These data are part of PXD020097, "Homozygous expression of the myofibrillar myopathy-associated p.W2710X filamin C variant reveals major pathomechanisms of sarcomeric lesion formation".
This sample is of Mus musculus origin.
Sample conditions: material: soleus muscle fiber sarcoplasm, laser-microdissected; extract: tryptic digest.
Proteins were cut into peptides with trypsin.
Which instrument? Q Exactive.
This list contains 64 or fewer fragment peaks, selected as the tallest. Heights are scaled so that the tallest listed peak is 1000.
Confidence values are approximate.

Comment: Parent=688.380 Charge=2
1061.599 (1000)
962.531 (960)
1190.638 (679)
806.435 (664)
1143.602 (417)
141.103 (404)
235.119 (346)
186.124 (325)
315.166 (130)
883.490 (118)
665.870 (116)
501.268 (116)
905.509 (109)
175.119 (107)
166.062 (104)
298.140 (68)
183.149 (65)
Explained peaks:
- 175.119: y1
- 806.435: y8
- 905.509: y9
- 962.531: y10
- 1061.599: y11
- 1190.638: y12
- 186.124: b1
- 315.166: b2
- 501.268: b10(2+)
- 298.140: b2-NH3
Best candidate: [Carbamidomethyl]-KEVGVSISGSTVR - likely; alternatively K[Carbamidomethyl]EVGVSISGSTVR - unlikely
From protein: Titin (Ttn, A2ASS6)
Residues: 903-915
Protein's organism: Mus musculus
Measured neutral mass: 1374.745 Da